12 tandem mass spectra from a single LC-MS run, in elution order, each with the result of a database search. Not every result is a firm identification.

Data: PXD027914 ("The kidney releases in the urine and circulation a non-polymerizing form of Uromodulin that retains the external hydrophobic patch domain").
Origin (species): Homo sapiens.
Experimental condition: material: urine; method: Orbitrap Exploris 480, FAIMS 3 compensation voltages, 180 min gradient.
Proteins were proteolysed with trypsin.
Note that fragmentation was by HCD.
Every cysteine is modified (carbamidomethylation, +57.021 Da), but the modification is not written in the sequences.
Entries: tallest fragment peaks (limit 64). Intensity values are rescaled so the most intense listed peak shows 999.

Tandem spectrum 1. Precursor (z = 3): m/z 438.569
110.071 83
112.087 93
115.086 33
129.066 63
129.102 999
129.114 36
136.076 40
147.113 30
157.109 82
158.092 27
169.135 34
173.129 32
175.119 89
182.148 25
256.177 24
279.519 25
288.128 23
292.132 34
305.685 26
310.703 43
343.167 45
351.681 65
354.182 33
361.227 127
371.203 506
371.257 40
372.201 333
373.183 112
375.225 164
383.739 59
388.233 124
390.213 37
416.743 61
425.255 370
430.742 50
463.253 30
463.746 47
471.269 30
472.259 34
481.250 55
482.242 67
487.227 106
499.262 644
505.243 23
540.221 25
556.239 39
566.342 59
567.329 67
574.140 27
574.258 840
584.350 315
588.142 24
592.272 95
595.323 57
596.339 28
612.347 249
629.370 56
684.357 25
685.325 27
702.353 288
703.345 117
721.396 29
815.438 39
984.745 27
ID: not identified

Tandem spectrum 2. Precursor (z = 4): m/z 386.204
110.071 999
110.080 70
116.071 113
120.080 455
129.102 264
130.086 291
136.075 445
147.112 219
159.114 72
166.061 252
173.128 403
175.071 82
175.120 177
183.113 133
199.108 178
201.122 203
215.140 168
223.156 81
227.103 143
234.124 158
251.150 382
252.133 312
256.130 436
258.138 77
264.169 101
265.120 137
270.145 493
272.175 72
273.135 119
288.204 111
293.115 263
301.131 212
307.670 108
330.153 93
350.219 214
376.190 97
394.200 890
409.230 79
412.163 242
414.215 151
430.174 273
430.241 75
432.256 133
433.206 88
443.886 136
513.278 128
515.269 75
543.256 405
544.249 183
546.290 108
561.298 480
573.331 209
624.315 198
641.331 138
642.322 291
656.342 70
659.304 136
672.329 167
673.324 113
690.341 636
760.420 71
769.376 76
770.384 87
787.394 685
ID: VIHYEIPEEREK
Posterior probability: 0.99
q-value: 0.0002
Protein match: Protocadherin gamma-C3 (PCDHGC3, Q9UN70)
Assigned peaks:
110.071 999 imm. H
110.080 70 none
116.071 113 none
120.080 455 none
129.102 264 y1-H2O
130.086 291 y1-NH3
136.075 445 imm. Y
147.112 219 y1
159.114 72 none
166.061 252 none
173.128 403 none
175.071 82 none
175.120 177 none
183.113 133 none
199.108 178 PE-CO internal
201.122 203 none
215.140 168 none
223.156 81 IH-CO internal
227.103 143 PE internal
234.124 158 none
251.150 382 IH internal
252.133 312 none
256.130 436 none
258.138 77 none
264.169 101 none
265.120 137 YE-CO internal
270.145 493 none
272.175 72 none
273.135 119 HY-CO internal
288.204 111 none
293.115 263 YE internal
301.131 212 HY internal
307.670 108 none
330.153 93 none
350.219 214 b3
376.190 97 none
394.200 890 y6 2+
409.230 79 none
412.163 242 HYE-H2O internal
414.215 151 IHY internal
430.174 273 HYE internal
430.241 75 none
432.256 133 y3
433.206 88 none
443.886 136 y10 3+
513.278 128 b4
515.269 75 y8 2+
543.256 405 IHYE internal
544.249 183 none
546.290 108 none
561.298 480 y4
573.331 209 none
624.315 198 b5-H2O
641.331 138 none
642.322 291 b5
656.342 70 none
659.304 136 none
672.329 167 y5-H2O
673.324 113 none
690.341 636 y5
760.420 71 none
769.376 76 y6-H2O
770.384 87 none
787.394 685 y6

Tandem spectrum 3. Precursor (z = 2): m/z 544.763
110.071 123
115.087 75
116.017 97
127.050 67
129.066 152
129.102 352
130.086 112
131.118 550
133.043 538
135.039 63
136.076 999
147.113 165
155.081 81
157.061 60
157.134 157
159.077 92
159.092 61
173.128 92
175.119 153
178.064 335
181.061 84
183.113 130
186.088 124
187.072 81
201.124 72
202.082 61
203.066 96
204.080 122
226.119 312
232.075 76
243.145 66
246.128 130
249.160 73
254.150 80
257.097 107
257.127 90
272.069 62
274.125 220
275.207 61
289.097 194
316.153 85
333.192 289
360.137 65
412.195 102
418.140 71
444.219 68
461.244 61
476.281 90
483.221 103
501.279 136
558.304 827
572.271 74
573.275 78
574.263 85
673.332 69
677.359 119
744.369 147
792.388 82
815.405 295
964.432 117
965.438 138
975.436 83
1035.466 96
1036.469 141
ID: LCAADPQWK
Posterior probability: 0.99
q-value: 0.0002
Protein match: Urokinase-type plasminogen activator (PLAU, P00749)
Assigned peaks:
110.071 123 none
115.087 75 none
116.017 97 none
127.050 67 none
129.066 152 none
129.102 352 y1-H2O
130.086 112 y1-NH3
131.118 550 none
133.043 538 imm. C(cam)
135.039 63 none
136.076 999 none
147.113 165 y1
155.081 81 none
157.061 60 none
157.134 157 none
159.077 92 none
159.092 61 imm. W
173.128 92 none
175.119 153 none
178.064 335 none
181.061 84 none
183.113 130 none
186.088 124 none
187.072 81 none
201.124 72 none
202.082 61 none
203.066 96 none
204.080 122 none
226.119 312 none
232.075 76 none
243.145 66 none
246.128 130 a2
249.160 73 none
254.150 80 none
257.097 107 none
257.127 90 none
272.069 62 none
274.125 220 b2
275.207 61 none
289.097 194 none
316.153 85 none
333.192 289 y2
360.137 65 none
412.195 102 PQW internal
418.140 71 CAAD internal
444.219 68 y3-NH3
461.244 61 none
476.281 90 none
483.221 103 none
501.279 136 none
558.304 827 y4
572.271 74 none
573.275 78 none
574.263 85 none
673.332 69 y5
677.359 119 none
744.369 147 y6
792.388 82 none
815.405 295 y7
964.432 117 none
965.438 138 none
975.436 83 y8
1035.466 96 none
1036.469 141 none

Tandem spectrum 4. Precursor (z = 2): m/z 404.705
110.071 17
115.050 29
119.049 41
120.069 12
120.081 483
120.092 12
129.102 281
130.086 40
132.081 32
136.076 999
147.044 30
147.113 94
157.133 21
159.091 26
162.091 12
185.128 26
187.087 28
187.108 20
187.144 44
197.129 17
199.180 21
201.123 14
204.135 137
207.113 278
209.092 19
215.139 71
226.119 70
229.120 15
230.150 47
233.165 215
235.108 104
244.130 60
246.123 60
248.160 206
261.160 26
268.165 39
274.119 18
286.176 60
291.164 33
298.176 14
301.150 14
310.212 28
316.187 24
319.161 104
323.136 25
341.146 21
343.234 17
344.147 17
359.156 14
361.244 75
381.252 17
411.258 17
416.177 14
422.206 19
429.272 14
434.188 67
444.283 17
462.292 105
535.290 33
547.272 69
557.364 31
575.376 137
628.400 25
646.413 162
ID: SWLMSGK
Posterior probability: 0.70
Runners-up: GDSSTLTK, 0.15
More than one peptide fits the precursor and some of the fragments.
Assigned peaks (best match):
110.071 17 none
115.050 29 none
119.049 41 none
120.069 12 none
120.081 483 none
120.092 12 none
129.102 281 y1-H2O
130.086 40 y1-NH3
132.081 32 none
136.076 999 none
147.044 30 none
147.113 94 y1
157.133 21 none
159.091 26 imm. W
162.091 12 none
185.128 26 none
187.087 28 none
187.108 20 y2-NH3
187.144 44 none
197.129 17 none
199.180 21 none
201.123 14 none
204.135 137 y2
207.113 278 none
209.092 19 none
215.139 71 none
226.119 70 none
229.120 15 none
230.150 47 none
233.165 215 none
235.108 104 none
244.130 60 none
246.123 60 a2
248.160 206 none
261.160 26 none
268.165 39 none
274.119 18 b2
286.176 60 none
291.164 33 y3
298.176 14 none
301.150 14 none
310.212 28 none
316.187 24 none
319.161 104 none
323.136 25 none
341.146 21 none
343.234 17 none
344.147 17 none
359.156 14 none
361.244 75 none
381.252 17 none
411.258 17 none
416.177 14 none
422.206 19 y4
429.272 14 none
434.188 67 none
444.283 17 none
462.292 105 none
535.290 33 y5
547.272 69 none
557.364 31 none
575.376 137 none
628.400 25 none
646.413 162 none

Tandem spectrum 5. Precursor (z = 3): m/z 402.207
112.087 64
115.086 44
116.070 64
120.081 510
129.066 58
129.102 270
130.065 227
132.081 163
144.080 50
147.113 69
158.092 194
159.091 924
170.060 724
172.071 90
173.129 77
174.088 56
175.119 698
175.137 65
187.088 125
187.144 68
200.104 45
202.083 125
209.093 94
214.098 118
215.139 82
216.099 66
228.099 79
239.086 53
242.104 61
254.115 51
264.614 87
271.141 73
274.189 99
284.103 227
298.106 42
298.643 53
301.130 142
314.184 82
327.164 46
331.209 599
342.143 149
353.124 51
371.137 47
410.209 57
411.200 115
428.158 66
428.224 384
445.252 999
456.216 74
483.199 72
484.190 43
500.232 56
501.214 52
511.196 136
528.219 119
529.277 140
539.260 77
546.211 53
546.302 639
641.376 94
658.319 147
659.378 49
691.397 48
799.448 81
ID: WNSGTLTNGVR
Posterior probability: 0.99
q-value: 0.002
Assigned peaks:
112.087 64 imm. R-NH3
115.086 44 none
116.070 64 none
120.081 510 none
129.066 58 none
129.102 270 none
130.065 227 none
132.081 163 none
144.080 50 none
147.113 69 none
158.092 194 y1-NH3
159.091 924 imm. W
170.060 724 none
172.071 90 NG internal
173.129 77 none
174.088 56 NS-CO internal
175.119 698 y1
175.137 65 none
187.088 125 none
187.144 68 TL-CO internal
200.104 45 none
202.083 125 NS internal
209.093 94 none
214.098 118 none
215.139 82 TL internal
216.099 66 TN internal
228.099 79 none
239.086 53 none
242.104 61 none
254.115 51 none
264.614 87 none
271.141 73 NGV internal
274.189 99 y2
284.103 227 b2-NH3
298.106 42 none
298.643 53 none
301.130 142 b2
314.184 82 y3-NH3
327.164 46 none
331.209 599 y3
342.143 149 none
353.124 51 none
371.137 47 b3-NH3
410.209 57 none
411.200 115 none
428.158 66 b4-NH3
428.224 384 y4-NH3
445.252 999 y4
456.216 74 none
483.199 72 none
484.190 43 none
500.232 56 none
501.214 52 none
511.196 136 none
528.219 119 b5-H2O
529.277 140 y5-NH3
539.260 77 none
546.211 53 none
546.302 639 y5
641.376 94 y6-H2O
658.319 147 none
659.378 49 y6
691.397 48 none
799.448 81 y8-H2O

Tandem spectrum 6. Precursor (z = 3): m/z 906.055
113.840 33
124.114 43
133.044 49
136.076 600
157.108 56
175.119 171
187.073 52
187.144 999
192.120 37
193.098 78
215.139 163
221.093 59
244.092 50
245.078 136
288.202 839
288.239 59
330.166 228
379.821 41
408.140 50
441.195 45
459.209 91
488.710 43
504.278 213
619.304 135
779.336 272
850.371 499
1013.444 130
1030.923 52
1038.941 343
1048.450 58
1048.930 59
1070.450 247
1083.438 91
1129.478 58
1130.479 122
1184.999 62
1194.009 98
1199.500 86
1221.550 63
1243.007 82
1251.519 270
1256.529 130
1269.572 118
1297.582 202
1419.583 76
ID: TLDEYW[Oxidation]RSTEYGEGYACDTDLR
Posterior probability: 0.70
Assigned peaks:
113.840 33 none
124.114 43 none
133.044 49 imm. C(cam)
136.076 600 imm. Y
157.108 56 y1-H2O
175.119 171 y1
187.073 52 GE internal
187.144 999 a2
192.120 37 none
193.098 78 YG-CO internal
215.139 163 b2
221.093 59 YG internal
244.092 50 GEG internal
245.078 136 DE internal
288.202 839 y2
288.239 59 none
330.166 228 b3
379.821 41 none
408.140 50 DEY internal
441.195 45 b4-H2O
459.209 91 b4
488.710 43 none
504.278 213 y4
619.304 135 y5
779.336 272 y6
850.371 499 y7
1013.444 130 y8
1030.923 52 none
1038.941 343 y17-H2O 2+
1048.450 58 none
1048.930 59 none
1070.450 247 y9
1083.438 91 none
1129.478 58 y18 2+
1130.479 122 none
1184.999 62 y19-H2O 2+
1194.009 98 y19 2+
1199.500 86 y10
1221.550 63 none
1243.007 82 y20-NH3 2+
1251.519 270 y20 2+
1256.529 130 y11
1269.572 118 a10
1297.582 202 b10
1419.583 76 y12

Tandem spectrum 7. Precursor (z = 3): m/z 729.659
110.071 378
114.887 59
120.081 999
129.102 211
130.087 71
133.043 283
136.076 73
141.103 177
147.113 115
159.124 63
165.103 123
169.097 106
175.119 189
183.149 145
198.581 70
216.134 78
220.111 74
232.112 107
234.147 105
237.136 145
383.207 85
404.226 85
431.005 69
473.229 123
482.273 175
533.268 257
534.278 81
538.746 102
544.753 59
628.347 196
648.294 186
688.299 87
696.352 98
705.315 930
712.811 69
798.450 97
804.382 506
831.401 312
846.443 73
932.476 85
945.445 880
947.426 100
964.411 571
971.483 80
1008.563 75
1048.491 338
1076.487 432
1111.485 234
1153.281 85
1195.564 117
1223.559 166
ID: RPEVFSDNMFCVGDETQR
Posterior probability: 0.99
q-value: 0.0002
Protein match: Complement C1r subcomponent-like protein (C1RL, Q9NZP8)
Assigned peaks:
110.071 378 none
114.887 59 none
120.081 999 imm. F
129.102 211 none
130.087 71 none
133.043 283 imm. C(cam)
136.076 73 none
141.103 177 none
147.113 115 none
159.124 63 none
165.103 123 none
169.097 106 none
175.119 189 y1
183.149 145 none
198.581 70 none
216.134 78 none
220.111 74 none
232.112 107 none
234.147 105 none
237.136 145 b2-NH3
383.207 85 b3
404.226 85 y3
431.005 69 none
473.229 123 b8 2+
482.273 175 b4
533.268 257 y4
534.278 81 none
538.746 102 b9 2+
544.753 59 none
628.347 196 none
648.294 186 y5
688.299 87 y6-NH3
696.352 98 none
705.315 930 y6
712.811 69 none
798.450 97 none
804.382 506 y7
831.401 312 b7
846.443 73 none
932.476 85 none
945.445 880 b8
947.426 100 none
964.411 571 y8
971.483 80 none
1008.563 75 none
1048.491 338 a9
1076.487 432 b9
1111.485 234 y9
1153.281 85 none
1195.564 117 a10
1223.559 166 b10

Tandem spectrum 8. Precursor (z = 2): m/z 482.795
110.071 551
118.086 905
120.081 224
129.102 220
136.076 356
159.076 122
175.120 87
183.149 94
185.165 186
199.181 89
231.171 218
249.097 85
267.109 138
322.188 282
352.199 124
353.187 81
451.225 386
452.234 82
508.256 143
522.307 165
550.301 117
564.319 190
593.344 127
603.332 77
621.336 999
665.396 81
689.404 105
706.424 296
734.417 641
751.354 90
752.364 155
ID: LAHELGLLV
Posterior probability: 0.99
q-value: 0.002
Protein match: Beta-galactosidase (GLB1, P16278)
Assigned peaks:
110.071 551 imm. H
118.086 905 y1
120.081 224 none
129.102 220 none
136.076 356 none
159.076 122 none
175.120 87 none
183.149 94 none
185.165 186 none
199.181 89 none
231.171 218 y2
249.097 85 HE-H2O internal
267.109 138 HE internal
322.188 282 b3
352.199 124 none
353.187 81 none
451.225 386 b4
452.234 82 none
508.256 143 none
522.307 165 none
550.301 117 none
564.319 190 b5
593.344 127 a6
603.332 77 b6-H2O
621.336 999 b6
665.396 81 none
689.404 105 none
706.424 296 a7
734.417 641 b7
751.354 90 none
752.364 155 none

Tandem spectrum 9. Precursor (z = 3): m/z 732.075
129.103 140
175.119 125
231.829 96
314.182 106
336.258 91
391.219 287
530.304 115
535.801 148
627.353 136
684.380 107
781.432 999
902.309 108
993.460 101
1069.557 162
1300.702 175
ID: LHGLHLSN[Deamidated]ITVGGIPGPAGGVAR
Posterior probability: 0.90
Protein match: Cadherin EGF LAG seven-pass G-type receptor 2 (CELSR2, Q9HCU4)
Assigned peaks:
129.103 140 none
175.119 125 y1
231.829 96 none
314.182 106 y7 2+
336.258 91 none
391.219 287 y9 2+
530.304 115 y6
535.801 148 none
627.353 136 y7
684.380 107 y8
781.432 999 y9
902.309 108 none
993.460 101 none
1069.557 162 none
1300.702 175 b13

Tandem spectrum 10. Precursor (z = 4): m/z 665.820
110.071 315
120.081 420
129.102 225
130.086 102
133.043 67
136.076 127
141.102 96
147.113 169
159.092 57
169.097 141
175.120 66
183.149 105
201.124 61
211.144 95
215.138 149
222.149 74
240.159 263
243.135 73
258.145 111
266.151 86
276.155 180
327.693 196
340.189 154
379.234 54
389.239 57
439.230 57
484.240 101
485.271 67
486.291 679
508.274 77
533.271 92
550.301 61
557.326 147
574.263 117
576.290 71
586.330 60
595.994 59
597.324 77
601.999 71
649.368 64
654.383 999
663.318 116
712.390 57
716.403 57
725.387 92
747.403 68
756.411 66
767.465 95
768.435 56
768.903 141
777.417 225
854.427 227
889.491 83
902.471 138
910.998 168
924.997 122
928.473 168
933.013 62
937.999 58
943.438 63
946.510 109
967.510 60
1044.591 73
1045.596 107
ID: DRLN[Deamidated]ITVDHLEFAEDDLSHYTR
Posterior probability: 0.75
Assigned peaks:
110.071 315 imm. H
120.081 420 imm. F
129.102 225 none
130.086 102 none
133.043 67 none
136.076 127 imm. Y
141.102 96 none
147.113 169 none
159.092 57 none
169.097 141 none
175.120 66 y1
183.149 105 none
201.124 61 none
211.144 95 none
215.138 149 none
222.149 74 none
240.159 263 none
243.135 73 none
258.145 111 none
266.151 86 none
276.155 180 none
327.693 196 none
340.189 154 none
379.234 54 none
389.239 57 none
439.230 57 y3
484.240 101 none
485.271 67 none
486.291 679 none
508.274 77 none
533.271 92 b9 2+
550.301 61 none
557.326 147 none
574.263 117 none
576.290 71 y4
586.330 60 none
595.994 59 none
597.324 77 none
601.999 71 none
649.368 64 none
654.383 999 none
663.318 116 y5
712.390 57 none
716.403 57 none
725.387 92 none
747.403 68 none
756.411 66 none
767.465 95 none
768.435 56 none
768.903 141 none
777.417 225 none
854.427 227 none
889.491 83 none
902.471 138 none
910.998 168 none
924.997 122 none
928.473 168 b8
933.013 62 none
937.999 58 none
943.438 63 none
946.510 109 none
967.510 60 none
1044.591 73 none
1045.596 107 none

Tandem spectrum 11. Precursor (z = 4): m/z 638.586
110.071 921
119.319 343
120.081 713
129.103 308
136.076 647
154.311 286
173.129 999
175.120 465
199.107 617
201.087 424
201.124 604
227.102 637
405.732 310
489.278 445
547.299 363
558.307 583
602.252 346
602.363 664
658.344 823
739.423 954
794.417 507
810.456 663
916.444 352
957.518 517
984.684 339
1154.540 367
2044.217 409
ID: LSLTHNQLETVAEGTFAHLSNLR
Posterior probability: 0.90
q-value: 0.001
Protein match: Carboxypeptidase N subunit 2 (CPN2, P22792)
Assigned peaks:
110.071 921 imm. H
119.319 343 none
120.081 713 imm. F
129.103 308 none
136.076 647 none
154.311 286 none
173.129 999 a2
175.120 465 y1
199.107 617 none
201.087 424 AE internal
201.124 604 b2
227.102 637 none
405.732 310 y7 2+
489.278 445 y4
547.299 363 none
558.307 583 y10 2+
602.252 346 none
602.363 664 y5
658.344 823 y12 2+
739.423 954 y6
794.417 507 b7
810.456 663 y7
916.444 352 none
957.518 517 y8
984.684 339 none
1154.540 367 none
2044.217 409 none

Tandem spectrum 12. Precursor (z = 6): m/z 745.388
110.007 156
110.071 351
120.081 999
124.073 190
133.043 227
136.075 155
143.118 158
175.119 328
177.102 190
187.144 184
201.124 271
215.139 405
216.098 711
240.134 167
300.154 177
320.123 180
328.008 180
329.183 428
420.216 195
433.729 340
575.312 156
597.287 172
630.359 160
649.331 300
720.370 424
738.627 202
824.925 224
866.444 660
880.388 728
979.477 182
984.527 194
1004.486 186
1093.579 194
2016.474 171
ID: SQILEGLGFN[Deamidated]LTELSESDVHRGFQHLLHTLNLPGHGLETR picked at isotope +1
Posterior probability: 0.40
Runners-up: SQILEGLGFNLTELSESDVHRGFQ[Deamidated]HLLHTLNLPGHGLETR picked at isotope +1, 0.10; SQILEGLGFNLTELSESDVHRGFQHLLHTLNLPGHGLETR picked at isotope +2, 0.05
Deamidation and a 13C precursor both add about 1 Da.
Assigned peaks (best match):
110.007 156 none
110.071 351 imm. H
120.081 999 imm. F
124.073 190 none
133.043 227 none
136.075 155 none
143.118 158 none
175.119 328 y1
177.102 190 none
187.144 184 LT-CO internal
201.124 271 LS internal
215.139 405 LT internal
216.098 711 b2
240.134 167 none
300.154 177 LEG internal
320.123 180 GFN[Deamidated] internal
328.008 180 none
329.183 428 b3
420.216 195 none
433.729 340 y8 2+
575.312 156 y5
597.287 172 none
630.359 160 none
649.331 300 none
720.370 424 none
738.627 202 none
824.925 224 none
866.444 660 y8
880.388 728 none
979.477 182 none
984.527 194 none
1004.486 186 none
1093.579 194 y10
2016.474 171 none